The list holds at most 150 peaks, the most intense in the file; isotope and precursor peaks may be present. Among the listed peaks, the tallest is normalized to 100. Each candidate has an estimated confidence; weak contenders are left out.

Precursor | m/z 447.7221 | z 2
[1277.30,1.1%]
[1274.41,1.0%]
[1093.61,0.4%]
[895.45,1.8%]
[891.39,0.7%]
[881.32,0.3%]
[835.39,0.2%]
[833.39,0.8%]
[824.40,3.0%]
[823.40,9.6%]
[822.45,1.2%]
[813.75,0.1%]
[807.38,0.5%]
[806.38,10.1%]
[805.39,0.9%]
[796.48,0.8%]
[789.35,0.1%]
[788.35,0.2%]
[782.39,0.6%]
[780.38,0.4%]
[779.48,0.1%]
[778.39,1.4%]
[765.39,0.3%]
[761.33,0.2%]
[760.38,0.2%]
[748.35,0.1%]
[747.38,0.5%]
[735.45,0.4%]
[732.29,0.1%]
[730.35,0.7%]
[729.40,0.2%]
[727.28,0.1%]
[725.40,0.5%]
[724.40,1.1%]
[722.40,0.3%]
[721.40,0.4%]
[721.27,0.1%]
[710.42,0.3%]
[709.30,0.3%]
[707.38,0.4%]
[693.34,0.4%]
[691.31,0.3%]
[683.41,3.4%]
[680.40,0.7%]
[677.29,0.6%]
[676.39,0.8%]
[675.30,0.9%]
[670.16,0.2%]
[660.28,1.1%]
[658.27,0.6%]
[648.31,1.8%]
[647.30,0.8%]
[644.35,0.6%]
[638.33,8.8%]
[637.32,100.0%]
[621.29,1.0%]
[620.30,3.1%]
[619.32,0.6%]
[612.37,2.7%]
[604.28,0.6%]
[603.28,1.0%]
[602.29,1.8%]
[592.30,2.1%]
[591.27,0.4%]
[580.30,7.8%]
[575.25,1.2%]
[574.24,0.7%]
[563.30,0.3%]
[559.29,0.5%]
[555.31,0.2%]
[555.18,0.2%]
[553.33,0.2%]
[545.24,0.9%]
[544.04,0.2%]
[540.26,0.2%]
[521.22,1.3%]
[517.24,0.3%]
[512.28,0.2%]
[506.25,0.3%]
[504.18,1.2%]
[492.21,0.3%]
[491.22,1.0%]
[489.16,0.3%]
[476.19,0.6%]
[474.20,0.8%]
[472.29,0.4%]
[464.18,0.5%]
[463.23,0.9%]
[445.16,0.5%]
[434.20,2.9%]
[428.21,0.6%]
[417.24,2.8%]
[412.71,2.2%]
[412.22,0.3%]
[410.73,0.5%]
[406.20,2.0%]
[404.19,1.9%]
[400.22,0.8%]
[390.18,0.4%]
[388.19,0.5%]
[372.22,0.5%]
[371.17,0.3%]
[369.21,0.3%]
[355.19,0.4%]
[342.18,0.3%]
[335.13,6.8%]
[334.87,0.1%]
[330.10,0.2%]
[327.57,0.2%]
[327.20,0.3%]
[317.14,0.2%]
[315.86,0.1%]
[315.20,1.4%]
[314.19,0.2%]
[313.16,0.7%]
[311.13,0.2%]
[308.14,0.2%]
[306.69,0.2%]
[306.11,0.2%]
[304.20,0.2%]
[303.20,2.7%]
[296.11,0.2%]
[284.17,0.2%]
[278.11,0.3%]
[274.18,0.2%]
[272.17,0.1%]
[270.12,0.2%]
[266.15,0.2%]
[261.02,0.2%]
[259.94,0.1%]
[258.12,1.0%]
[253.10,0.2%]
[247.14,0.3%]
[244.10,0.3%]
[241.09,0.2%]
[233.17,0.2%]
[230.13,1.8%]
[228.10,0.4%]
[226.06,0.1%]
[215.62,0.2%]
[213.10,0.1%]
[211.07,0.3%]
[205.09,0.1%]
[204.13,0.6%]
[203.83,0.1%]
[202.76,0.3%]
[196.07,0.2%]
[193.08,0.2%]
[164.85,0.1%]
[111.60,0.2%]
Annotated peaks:
204.13: y2 +GK
303.20: y3 +V
417.24: y4 +N
580.30: y5 +Y
637.32: y6 +G
823.40: y7 +W
258.12: b2 +AW
691.31: b6
620.30: y6-17
806.38: y7-17
230.13: a2
335.13: internal GYN
434.20: internal GYNV
304.20: y3 isotope
638.33: y6 isotope
807.38: y7-17 isotope
824.40: y7 isotope
Sequence: AWGYNVGK - 99%
Elemental formula: C42H59N11O11
Precursor error: -11.1 ppm
Intensity explained: 69%
Bond coverage: 6 of 7
Neutral mass: 893.430 Da
Residues the ladder does not order: G7-K8

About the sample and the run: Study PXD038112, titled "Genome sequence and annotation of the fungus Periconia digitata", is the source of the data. Taxonomy: Periconia digitata. Sample conditions: strain: Y3 (CNCM I-4278); material: mycelium. Protein digestion was performed with trypsin. The instrument in this experiment was timsTOF Pro.